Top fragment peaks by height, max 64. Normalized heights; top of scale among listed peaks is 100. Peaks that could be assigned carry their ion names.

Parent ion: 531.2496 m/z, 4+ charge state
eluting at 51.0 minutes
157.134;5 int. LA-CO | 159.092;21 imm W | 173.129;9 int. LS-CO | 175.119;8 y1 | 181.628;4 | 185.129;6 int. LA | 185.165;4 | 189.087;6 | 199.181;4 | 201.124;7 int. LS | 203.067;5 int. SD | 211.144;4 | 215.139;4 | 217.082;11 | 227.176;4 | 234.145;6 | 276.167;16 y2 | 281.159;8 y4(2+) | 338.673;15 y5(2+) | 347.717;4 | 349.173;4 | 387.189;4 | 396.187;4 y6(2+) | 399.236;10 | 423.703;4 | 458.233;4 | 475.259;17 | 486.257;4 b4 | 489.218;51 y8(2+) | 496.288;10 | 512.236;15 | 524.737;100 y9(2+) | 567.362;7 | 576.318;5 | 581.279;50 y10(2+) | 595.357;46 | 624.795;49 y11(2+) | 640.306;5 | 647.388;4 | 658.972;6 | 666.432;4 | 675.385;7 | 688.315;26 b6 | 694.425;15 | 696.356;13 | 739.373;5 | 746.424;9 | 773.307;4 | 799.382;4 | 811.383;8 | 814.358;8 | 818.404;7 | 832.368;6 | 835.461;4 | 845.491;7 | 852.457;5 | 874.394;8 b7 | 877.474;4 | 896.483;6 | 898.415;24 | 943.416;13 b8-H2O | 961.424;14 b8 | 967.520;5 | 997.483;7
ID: KDELSDWSLAGEDDRETR (confidence 0.99)
Mods: none; Elemental formula: C87H136N26O36; Precursor error: +3.9 ppm; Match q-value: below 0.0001; Stretches of unproven order: K1-L4, S5-D6, G11-E12, R15-E16

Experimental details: The analysed material came from Cricetulus griseus. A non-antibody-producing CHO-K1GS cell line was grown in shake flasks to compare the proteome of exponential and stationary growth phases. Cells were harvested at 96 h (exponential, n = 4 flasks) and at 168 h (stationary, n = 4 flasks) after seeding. Recorded for this sample: strain: CHO-K1GS (non-antibody producing); material: cell pellet; medium: CD FortiCHO with 4 mM L-glutamine; treatment: cycloheximide before harvest; dose: 100 µg/ml for 5 min; time: 96 h (exponential phase). Protease used: trypsin. How were the spectra acquired? On Orbitrap Eclipse, using HCD.